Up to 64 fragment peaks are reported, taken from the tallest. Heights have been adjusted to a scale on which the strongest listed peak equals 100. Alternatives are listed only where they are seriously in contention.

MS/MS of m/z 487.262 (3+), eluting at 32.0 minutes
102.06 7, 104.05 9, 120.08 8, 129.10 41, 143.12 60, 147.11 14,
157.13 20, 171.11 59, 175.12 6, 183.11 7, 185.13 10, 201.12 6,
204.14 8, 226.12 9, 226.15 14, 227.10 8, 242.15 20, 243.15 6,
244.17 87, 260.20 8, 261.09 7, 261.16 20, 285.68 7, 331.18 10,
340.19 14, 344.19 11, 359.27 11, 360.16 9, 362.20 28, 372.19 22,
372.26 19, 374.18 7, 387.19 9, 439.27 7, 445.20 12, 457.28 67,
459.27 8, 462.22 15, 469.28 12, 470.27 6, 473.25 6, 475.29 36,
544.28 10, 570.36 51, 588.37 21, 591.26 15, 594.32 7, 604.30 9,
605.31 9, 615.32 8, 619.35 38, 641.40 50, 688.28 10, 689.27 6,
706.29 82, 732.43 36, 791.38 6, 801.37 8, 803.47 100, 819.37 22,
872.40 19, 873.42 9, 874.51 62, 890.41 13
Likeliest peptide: none found
Precursor neutral mass: 1458.764 Da

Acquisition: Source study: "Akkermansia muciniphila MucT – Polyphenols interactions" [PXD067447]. The sample material stems from Akkermansia muciniphila ATCC BAA-835. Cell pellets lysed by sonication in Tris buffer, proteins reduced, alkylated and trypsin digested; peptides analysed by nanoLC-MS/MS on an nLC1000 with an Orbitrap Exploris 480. Recorded for this sample: strain: MucT (ATCC BAA-835); material: cells; medium: basal medium; treatment: vehicle control; time: 21 h. The sample was digested using trypsin. Instrument = Orbitrap Exploris 480; fragmentation = HCD.